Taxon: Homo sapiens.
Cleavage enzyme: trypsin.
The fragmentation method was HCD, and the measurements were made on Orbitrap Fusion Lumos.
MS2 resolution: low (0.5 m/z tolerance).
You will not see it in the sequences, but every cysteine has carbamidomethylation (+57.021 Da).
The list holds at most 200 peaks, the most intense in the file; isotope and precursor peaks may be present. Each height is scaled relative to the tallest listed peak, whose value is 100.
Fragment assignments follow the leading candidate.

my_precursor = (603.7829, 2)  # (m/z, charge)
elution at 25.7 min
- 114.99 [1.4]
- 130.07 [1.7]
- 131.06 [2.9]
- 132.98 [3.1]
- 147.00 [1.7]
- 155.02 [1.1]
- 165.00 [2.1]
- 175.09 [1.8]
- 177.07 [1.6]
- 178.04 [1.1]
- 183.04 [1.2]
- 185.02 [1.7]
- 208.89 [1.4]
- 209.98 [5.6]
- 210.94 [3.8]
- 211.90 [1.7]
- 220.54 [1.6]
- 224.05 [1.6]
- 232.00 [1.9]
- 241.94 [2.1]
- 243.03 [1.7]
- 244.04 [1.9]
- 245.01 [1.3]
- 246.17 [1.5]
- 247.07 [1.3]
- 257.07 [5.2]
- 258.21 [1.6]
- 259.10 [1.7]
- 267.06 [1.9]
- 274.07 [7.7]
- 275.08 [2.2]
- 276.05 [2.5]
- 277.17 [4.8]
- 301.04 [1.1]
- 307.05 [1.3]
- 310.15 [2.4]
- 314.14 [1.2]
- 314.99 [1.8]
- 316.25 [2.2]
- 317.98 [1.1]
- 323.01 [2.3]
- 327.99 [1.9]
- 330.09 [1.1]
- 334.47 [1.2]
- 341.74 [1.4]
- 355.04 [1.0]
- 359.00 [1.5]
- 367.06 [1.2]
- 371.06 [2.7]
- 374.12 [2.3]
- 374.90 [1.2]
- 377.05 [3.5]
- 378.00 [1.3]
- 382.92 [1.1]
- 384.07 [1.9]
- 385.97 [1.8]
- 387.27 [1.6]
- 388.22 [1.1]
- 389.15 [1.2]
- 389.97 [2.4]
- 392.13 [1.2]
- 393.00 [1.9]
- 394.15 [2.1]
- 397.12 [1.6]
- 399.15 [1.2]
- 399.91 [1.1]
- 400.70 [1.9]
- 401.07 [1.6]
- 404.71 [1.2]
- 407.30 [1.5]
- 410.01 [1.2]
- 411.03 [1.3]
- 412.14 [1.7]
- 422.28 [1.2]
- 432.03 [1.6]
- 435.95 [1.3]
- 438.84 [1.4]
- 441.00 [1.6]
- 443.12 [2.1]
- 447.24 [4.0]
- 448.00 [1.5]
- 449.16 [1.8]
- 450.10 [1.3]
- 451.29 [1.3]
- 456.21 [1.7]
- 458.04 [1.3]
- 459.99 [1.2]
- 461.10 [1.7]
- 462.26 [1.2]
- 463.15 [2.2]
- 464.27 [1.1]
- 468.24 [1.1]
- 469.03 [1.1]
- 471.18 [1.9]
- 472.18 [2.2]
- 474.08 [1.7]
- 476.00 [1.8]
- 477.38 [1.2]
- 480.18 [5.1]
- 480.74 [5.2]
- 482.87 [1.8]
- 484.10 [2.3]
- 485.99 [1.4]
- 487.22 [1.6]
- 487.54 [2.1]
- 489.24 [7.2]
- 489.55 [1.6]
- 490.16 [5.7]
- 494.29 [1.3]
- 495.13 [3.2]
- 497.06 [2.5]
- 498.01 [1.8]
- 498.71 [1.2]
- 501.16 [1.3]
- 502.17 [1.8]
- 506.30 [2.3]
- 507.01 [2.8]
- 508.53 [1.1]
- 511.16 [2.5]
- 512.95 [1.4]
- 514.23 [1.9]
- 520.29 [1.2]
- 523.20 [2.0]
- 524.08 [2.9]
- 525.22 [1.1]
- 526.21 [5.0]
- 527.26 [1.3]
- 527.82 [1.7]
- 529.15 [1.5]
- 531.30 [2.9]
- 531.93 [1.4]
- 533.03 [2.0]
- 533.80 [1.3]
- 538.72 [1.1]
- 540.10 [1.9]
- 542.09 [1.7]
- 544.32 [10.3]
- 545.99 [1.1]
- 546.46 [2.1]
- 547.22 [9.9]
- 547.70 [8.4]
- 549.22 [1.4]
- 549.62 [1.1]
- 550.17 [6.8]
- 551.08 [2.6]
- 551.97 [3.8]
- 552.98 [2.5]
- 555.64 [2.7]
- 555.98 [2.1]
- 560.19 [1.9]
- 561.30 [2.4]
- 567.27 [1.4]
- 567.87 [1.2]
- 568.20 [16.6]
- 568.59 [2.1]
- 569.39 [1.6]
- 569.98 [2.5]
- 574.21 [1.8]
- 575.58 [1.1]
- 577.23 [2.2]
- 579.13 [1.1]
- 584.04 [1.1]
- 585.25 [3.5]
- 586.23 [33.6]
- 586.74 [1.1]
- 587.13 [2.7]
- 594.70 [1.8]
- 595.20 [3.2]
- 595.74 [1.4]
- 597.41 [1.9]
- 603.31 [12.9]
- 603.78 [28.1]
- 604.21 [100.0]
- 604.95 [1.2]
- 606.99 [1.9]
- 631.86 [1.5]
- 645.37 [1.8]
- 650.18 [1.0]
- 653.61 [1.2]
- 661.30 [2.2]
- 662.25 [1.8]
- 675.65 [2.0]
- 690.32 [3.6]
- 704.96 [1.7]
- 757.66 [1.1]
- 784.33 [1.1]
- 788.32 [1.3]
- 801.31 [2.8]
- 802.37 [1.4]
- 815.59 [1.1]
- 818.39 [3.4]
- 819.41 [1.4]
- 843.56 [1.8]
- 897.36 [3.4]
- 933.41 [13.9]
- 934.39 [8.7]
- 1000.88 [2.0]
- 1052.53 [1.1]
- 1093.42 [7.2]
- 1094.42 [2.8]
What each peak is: [(586.23, "b5-H2O or y5-NH3"), (933.41, "y8"), (547.22, "y9++"), (934.39, "y8 iso1"), (274.07, "b2"), (489.24, "a4"), (1093.42, "y9"), (257.07, "b2-NH3"), (447.24, "y3"), (690.32, "y6"), (585.25, "y5-H2O"), (897.36, "b8"), (818.39, "y7"), (801.31, "y7-NH3"), (1094.42, "y9 iso1"), (371.06, "b3-H2O"), (310.15, "y2"), (661.30, "b6"), (147.00, "y1"), (819.41, "y7 iso1"), (802.37, "y7-NH3 iso1"), (389.15, "b3")]
Best candidate: ICDQSGVHYK
Probability correct: 99%
PTMs: only the fixed ones
Calculated monoisotopic mass: 1205.5499 Da
Share of listed intensity explained: 21%
Bond coverage: 8 of 9
Protein: 5-taurinomethyluridine-[tRNA] synthase subunit MTO1, mitochondrial (MTO1, Q9Y2Z2)
Protein positions: 103-112
Taxon: Homo sapiens
Neutral mass: 1205.551 Da